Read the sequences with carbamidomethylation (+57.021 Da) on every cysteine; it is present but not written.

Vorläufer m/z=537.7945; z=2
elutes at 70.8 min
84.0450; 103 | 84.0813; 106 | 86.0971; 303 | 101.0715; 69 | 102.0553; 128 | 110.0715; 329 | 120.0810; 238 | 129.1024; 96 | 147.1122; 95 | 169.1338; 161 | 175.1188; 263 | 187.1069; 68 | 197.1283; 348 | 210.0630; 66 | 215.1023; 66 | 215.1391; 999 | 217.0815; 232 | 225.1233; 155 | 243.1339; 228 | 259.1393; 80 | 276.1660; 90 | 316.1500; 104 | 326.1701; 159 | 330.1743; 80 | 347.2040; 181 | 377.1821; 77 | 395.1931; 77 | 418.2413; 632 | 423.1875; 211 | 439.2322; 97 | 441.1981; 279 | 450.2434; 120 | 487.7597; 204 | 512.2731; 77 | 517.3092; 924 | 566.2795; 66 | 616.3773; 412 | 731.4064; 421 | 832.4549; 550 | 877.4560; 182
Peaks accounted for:
  175.1188 y1
  276.1660 y2
  347.2040 y3
  418.2413 y4
  517.3092 y5
  616.3773 y6
  731.4064 y7
  832.4549 y8
  243.1339 b2
  259.1393 y2-17
  330.1743 y3-17
  225.1233 b2-18
  326.1701 b3-18
  441.1981 b4-18
  102.0553 a1
  215.1391 a2
  187.1069 int. DV-28
  215.1023 int. DV
  217.0815 int. TD
  316.1500 int. TDV
  84.0450 immonium E-18
  86.0971 immonium L/I
Suggested sequence: ELTDVVAATR
Match probability: 0.99
Other possibilities: n/a
PTMs: none; Monoisotopic mass: 1073.5717 Da; Error: +2.6 ppm; Explained intensity: 71%; Cleavages seen: 8 of 9; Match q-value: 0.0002; Protein: Non-muscle myosin heavy chain II (nmy-2, Q22869); Residues: 1443-1452; Organism: Caenorhabditis elegans; Neutral mass: 1073.574 Da; Residues the ladder does not order: E1-L2

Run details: Organisms in this study: Caenorhabditis elegans and Homo sapiens. The digesting enzyme was trypsin. Peptides were fragmented with HCD and the spectra were recorded on Q Exactive HF.